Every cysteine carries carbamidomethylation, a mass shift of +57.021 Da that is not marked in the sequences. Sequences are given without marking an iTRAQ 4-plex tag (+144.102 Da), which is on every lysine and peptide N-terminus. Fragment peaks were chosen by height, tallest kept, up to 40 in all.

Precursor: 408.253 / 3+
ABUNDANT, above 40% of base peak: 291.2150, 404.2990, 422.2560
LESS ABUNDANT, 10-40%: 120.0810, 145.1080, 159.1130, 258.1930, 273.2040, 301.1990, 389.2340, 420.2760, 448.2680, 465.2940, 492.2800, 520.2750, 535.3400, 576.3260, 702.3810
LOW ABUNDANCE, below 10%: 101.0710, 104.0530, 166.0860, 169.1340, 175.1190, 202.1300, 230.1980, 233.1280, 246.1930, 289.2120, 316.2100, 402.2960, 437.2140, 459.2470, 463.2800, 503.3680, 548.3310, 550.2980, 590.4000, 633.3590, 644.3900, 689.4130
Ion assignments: 291.22 (y1), 404.30 (y2), 503.37 (y3), 590.40 (y4), 258.19 (b1), 389.23 (b2), 520.28 (b3), 633.36 (b4), 273.20 (y1-H2O), 702.38 (b5-H2O), 230.20 (a1), 492.28 (a3), 104.05 (imm(M)), 145.11 (tag ion)
Peptide matches:
1) IMMLSVLK 99%
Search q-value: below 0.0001
Organism: Mus musculus
Observed mass: 1221.737 Da

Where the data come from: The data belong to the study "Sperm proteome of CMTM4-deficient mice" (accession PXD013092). Sampled organism(s): Mus musculus. Sample details: material: sperm; itraq mix: Cmtm4 knockout and wild type. Proteolytic enzyme: trypsin. Spectra from Q Exactive.